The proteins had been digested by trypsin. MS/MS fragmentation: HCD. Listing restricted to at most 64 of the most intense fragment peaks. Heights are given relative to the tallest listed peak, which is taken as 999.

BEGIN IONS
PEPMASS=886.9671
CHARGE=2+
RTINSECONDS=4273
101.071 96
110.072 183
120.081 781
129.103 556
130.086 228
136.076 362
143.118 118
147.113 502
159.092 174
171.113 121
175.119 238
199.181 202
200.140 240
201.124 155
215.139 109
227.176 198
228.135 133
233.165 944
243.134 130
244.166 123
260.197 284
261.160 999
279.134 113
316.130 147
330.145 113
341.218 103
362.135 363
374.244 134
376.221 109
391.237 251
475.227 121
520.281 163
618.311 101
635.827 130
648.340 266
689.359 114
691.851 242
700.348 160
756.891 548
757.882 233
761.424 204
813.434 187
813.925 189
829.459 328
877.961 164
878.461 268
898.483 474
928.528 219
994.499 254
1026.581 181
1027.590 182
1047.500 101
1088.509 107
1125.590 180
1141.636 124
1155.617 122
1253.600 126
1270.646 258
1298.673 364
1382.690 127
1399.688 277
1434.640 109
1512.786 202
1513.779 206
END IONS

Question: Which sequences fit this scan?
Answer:
* FLLEDEKHIQEMLK | 99%

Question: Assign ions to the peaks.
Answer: 147.113 [y1]; 260.197 [y2]; 391.237 [y3]; 520.281 [y4]; 648.340 [y5]; 761.424 [y6]; 898.483 [y7]; 1026.581 [y8]; 1155.617 [y9]; 1270.646 [y10]; 635.827 [y10++]; 1399.688 [y11]; 700.348 [y11++]; 1512.786 [y12]; 756.891 [y12++]; 813.434 [y13++]; 261.160 [b2]; 374.244 [b3]; 618.311 [b5]; 1125.590 [b9]; 1382.690 [b11]; 691.851 [b11++]; 129.103 [y1-H2O]; 130.086 [y1-NH3]; 994.499 [b8-H2O]; 233.165 [a2]; 877.961 [prec-H2O++]; 878.461 [prec-NH3++]; 199.181 [internal LL-CO]; 215.139 [internal LE-CO]; 227.176 [internal LL]; 243.134 [internal LE]; 101.071 [Imm-Q]; 110.072 [Imm-H]; 120.081 [Imm-F]; 1027.590 [y8 13C]; 1513.779 [y12 13C]

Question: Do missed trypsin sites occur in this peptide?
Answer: The number of missed sites is 1: after K7.